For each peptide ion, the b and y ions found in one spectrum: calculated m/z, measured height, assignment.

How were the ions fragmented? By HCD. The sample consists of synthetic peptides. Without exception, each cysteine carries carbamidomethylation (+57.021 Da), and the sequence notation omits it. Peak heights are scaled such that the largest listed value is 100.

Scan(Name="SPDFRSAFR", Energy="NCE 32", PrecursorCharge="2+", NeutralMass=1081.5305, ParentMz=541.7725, peakList=[(175.119, 11.3, "y1"), (185.092, 2.8, "b2"), (300.119, 2.8, "b3"), (392.217, 100.0, "y6++"), (449.730, 11.3, "y7++"), (480.257, 7.0, "y4"), (498.257, 4.2, "y8++"), (761.358, 1.4, "b7"), (908.426, 4.2, "b8")])

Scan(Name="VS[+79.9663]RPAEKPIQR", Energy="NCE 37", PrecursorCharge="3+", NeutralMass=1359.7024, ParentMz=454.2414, peakList=[(175.119, 18.0, "y1"), (257.161, 30.0, "y4++"), (303.178, 18.0, "y2"), (321.208, 2.0, "y5++"), (416.262, 28.0, "y3"), (469.775, 6.0, "y8++"), (513.314, 100.0, "y4"), (547.825, 1.0, "y9++"), (641.409, 10.0, "y5"), (770.452, 3.0, "y6"), (841.489, 2.0, "y7"), (938.542, 20.0, "y8")])

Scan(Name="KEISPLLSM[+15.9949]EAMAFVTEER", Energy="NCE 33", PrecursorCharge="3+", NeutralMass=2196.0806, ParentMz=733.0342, peakList=[(175.119, 77.0, "y1"), (258.145, 8.0, "b2"), (304.162, 35.0, "y2"), (371.229, 22.0, "b3"), (391.245, 5.0, "b7++"), (433.204, 14.0, "y3"), (434.761, 5.0, "b8++"), (458.261, 22.0, "b4"), (508.278, 6.0, "b9++"), (534.252, 68.0, "y4"), (555.314, 4.0, "b5"), (572.800, 17.0, "b10++"), (608.318, 22.0, "b11++"), (633.320, 68.0, "y5"), (668.398, 37.0, "b6"), (673.838, 5.0, "b12++"), (709.357, 8.0, "b13++"), (780.389, 100.0, "y6"), (781.482, 31.0, "b7"), (851.426, 91.0, "y7"), (868.514, 15.0, "b8"), (982.466, 62.0, "y8"), (1015.549, 6.0, "b9"), (1053.503, 29.0, "y9"), (1144.592, 8.0, "b10"), (1182.546, 13.0, "y10"), (1215.629, 12.0, "b11")])

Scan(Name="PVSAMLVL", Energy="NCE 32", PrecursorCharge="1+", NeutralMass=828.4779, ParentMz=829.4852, peakList=[(197.128, 34.0, "b2"), (284.160, 39.0, "b3"), (355.198, 83.0, "b4"), (486.238, 100.0, "b5"), (599.322, 92.0, "b6"), (698.391, 19.0, "b7")])

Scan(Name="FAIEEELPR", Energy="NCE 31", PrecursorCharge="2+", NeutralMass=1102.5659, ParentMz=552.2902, peakList=[(175.119, 6.0, "y1"), (219.113, 52.0, "b2"), (272.172, 19.0, "y2"), (332.197, 5.0, "b3"), (385.256, 13.0, "y3"), (443.237, 5.0, "y7++"), (514.298, 21.0, "y4"), (643.341, 49.0, "y5"), (772.384, 100.0, "y6"), (885.468, 79.0, "y7"), (956.505, 21.0, "y8")])

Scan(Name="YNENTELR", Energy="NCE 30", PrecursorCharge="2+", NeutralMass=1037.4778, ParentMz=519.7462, peakList=[(175.119, 15.0, "y1"), (278.114, 34.0, "b2"), (288.203, 24.0, "y2"), (407.156, 7.0, "b3"), (417.246, 16.0, "y3"), (518.293, 28.0, "y4"), (632.336, 55.0, "y5"), (761.379, 100.0, "y6"), (875.422, 68.0, "y7")])

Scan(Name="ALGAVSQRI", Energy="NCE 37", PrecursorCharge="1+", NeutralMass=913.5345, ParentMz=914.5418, peakList=[(132.102, 5.9, "y1"), (185.128, 17.7, "b2"), (242.150, 100.0, "b3"), (288.203, 11.8, "y2"), (313.187, 82.4, "b4"), (412.255, 17.7, "b5"), (416.262, 5.9, "y3"), (499.287, 5.9, "b6"), (503.294, 8.8, "y4"), (730.421, 5.9, "y7"), (783.447, 29.4, "b8")])

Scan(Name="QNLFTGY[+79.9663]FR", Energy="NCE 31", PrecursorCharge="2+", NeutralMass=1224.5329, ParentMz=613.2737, peakList=[(175.119, 8.0, "y1"), (243.109, 27.0, "b2"), (322.187, 6.0, "y2"), (356.193, 15.0, "b3"), (362.147, 1.0, "y5++"), (435.681, 1.0, "y6++"), (565.217, 5.0, "y3"), (622.238, 53.0, "y4"), (723.286, 100.0, "y5"), (870.355, 72.0, "y6"), (983.439, 31.0, "y7"), (1097.482, 6.0, "y8")])

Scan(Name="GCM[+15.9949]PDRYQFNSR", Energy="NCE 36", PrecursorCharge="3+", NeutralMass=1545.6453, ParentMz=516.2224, peakList=[(175.119, 10.0, "y1"), (218.059, 16.0, "b2"), (262.151, 3.0, "y2"), (365.095, 2.0, "b3"), (376.194, 5.0, "y3"), (485.746, 26.0, "y7++"), (523.262, 11.0, "y4"), (543.260, 5.0, "y8++"), (591.786, 100.0, "y9++"), (651.321, 6.0, "y5"), (665.304, 15.0, "y10++"), (814.384, 9.0, "y6")])

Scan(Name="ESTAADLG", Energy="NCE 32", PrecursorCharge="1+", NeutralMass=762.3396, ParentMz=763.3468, peakList=[(189.123, 56.7, "y2"), (217.082, 46.7, "b2"), (318.130, 100.0, "b3"), (389.167, 63.3, "b4"), (460.204, 53.3, "b5"), (575.231, 96.7, "b6")])

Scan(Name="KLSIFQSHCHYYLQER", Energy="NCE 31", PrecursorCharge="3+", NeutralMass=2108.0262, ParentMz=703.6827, peakList=[(175.119, 9.0, "y1"), (242.186, 9.0, "b2"), (304.162, 2.0, "y2"), (329.218, 1.0, "b3"), (432.220, 6.0, "y3"), (442.302, 1.0, "b4"), (504.749, 7.0, "y7++"), (545.304, 9.0, "y4"), (584.764, 5.0, "y8++"), (619.809, 4.0, "b10++"), (653.293, 11.0, "y9++"), (696.809, 14.0, "y10++"), (708.367, 20.0, "y5"), (760.839, 8.0, "y11++"), (782.872, 2.0, "b12++"), (834.373, 37.0, "y12++"), (871.431, 24.0, "y6"), (890.915, 14.0, "y13++"), (903.443, 1.0, "b14++"), (934.431, 100.0, "y14++"), (990.973, 39.0, "y15++"), (1008.490, 20.0, "y7"), (1168.520, 13.0, "y8"), (1305.579, 5.0, "y9"), (1392.611, 6.0, "y10")])

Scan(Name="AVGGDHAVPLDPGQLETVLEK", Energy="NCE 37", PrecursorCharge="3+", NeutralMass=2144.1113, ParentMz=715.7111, peakList=[(147.113, 19.0, "y1"), (171.113, 11.0, "b2"), (228.134, 2.0, "b3"), (269.124, 1.0, "b6++"), (276.155, 17.0, "y2"), (354.177, 2.0, "b8++"), (389.239, 26.0, "y3"), (402.704, 2.0, "b9++"), (488.308, 10.0, "y4"), (537.242, 53.0, "b6"), (557.311, 18.0, "y10++"), (589.356, 19.0, "y5"), (608.279, 89.0, "b7"), (707.347, 100.0, "b8"), (718.398, 24.0, "y6"), (804.400, 2.0, "b9"), (831.482, 25.0, "y7"), (917.484, 6.0, "b10"), (959.541, 6.0, "y8"), (1016.562, 18.0, "y9"), (1032.511, 23.0, "b11"), (1113.615, 14.0, "y10"), (1186.585, 1.0, "b13"), (1314.644, 1.0, "b14")])

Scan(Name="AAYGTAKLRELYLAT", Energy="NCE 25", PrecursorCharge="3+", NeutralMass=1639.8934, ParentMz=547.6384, peakList=[(120.066, 86.0, "y1"), (143.081, 18.0, "b2"), (191.103, 28.0, "y2"), (304.187, 1.0, "y3"), (306.145, 8.0, "b3"), (363.166, 5.0, "b4"), (464.214, 6.0, "b5"), (531.291, 2.0, "b10++"), (535.251, 5.0, "b6"), (580.334, 2.0, "y5"), (587.833, 7.0, "b11++"), (668.385, 8.0, "y12++"), (669.364, 62.0, "b12++"), (725.906, 100.0, "b13++"), (749.917, 27.0, "y13++"), (761.425, 85.0, "b14++"), (776.430, 3.0, "b8"), (785.435, 5.0, "y14++")])